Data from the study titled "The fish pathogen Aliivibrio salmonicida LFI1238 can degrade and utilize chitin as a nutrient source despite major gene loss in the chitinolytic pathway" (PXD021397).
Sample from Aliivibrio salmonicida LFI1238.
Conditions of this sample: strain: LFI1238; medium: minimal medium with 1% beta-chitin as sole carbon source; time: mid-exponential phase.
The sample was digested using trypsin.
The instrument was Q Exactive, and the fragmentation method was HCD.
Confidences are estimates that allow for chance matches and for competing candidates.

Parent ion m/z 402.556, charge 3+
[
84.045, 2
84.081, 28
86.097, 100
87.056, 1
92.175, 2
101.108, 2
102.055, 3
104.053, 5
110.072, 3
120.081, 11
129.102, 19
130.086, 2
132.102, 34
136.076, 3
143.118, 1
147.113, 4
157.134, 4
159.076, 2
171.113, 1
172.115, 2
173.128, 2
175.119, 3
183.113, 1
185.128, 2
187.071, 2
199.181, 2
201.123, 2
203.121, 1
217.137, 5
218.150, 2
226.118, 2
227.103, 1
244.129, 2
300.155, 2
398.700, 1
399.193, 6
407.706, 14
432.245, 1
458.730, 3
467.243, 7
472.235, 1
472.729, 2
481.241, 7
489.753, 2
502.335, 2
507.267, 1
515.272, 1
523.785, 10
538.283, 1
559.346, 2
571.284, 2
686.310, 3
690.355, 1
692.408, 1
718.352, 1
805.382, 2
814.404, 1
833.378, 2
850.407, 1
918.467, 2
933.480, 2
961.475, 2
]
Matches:
* KDAEVRDFIL (prob. 0.90)
Modified residues: none
Calculated monoisotopic mass: 1204.6452 Da
Share of listed intensity explained: 67%
Backbone bonds with an ion: 4 of 9
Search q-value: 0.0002
Protein match: Fructose-1,6-bisphosphatase (glpX, B6EPL8)
Annotated peaks: 84.045 -> immonium E-H2O, 84.081 -> immonium K-NH3, 86.097 -> immonium L/I, 101.108 -> a_1, 102.055 -> immonium E, 120.081 -> immonium F, 132.102 -> y_1, 159.076 -> internal-DA-CO, 187.071 -> internal-DA, 226.118 -> b_2-H2O, 227.103 -> b_2-NH3, 244.129 -> b_2, 300.155 -> internal-AEV, 398.700 -> b_7-H2O 2+, 399.193 -> b_7-NH3 2+, 407.706 -> b_7 2+, 472.235 -> b_8-H2O 2+, 472.729 -> b_8-NH3 2+, 481.241 -> b_8 2+, 814.404 -> b_7, 933.480 -> a_8, 961.475 -> b_8